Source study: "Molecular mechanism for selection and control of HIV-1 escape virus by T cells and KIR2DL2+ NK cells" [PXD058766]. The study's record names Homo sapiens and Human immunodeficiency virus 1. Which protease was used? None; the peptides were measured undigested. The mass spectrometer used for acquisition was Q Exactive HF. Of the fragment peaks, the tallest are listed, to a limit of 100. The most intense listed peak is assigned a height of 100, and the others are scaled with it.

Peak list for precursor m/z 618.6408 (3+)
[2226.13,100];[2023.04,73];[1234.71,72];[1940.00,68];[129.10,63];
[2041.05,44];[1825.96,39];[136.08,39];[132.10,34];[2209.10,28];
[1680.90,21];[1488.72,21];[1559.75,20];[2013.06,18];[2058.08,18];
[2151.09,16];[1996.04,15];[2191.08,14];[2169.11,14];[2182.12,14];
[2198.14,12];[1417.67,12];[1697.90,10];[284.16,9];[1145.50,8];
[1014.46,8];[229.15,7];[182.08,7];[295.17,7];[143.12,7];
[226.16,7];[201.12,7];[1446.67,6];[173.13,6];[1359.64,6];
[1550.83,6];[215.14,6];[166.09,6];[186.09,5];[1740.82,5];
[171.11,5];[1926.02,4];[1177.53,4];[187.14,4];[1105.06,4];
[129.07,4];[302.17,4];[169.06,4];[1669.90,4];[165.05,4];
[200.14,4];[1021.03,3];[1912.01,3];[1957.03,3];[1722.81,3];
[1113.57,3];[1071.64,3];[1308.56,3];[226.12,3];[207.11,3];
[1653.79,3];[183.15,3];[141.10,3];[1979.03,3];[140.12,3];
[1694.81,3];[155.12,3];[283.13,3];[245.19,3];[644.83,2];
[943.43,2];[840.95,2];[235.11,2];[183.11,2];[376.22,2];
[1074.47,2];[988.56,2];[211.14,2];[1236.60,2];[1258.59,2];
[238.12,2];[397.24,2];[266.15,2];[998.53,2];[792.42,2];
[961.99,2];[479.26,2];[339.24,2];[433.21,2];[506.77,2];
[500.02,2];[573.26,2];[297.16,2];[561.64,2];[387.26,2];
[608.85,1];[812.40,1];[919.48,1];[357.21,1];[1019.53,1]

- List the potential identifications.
  ISTLMSDKQFHEAAYL
Assignment confidence: 0.99

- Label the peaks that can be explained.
  136.08 = Imm-Y, 132.10 = y1, 1488.72 = b13, 1559.75 = b14, 1417.67 = b12, 284.16 = b3-18, 295.17 = y2, 201.12 = b2, 173.13 = a2, 1740.82 = y15, 302.17 = b3, 1722.81 = b15, 1653.79 = y14, 1694.81 = a15, 644.83 = b11^2+, 183.11 = b2-18, 397.24 = b4-18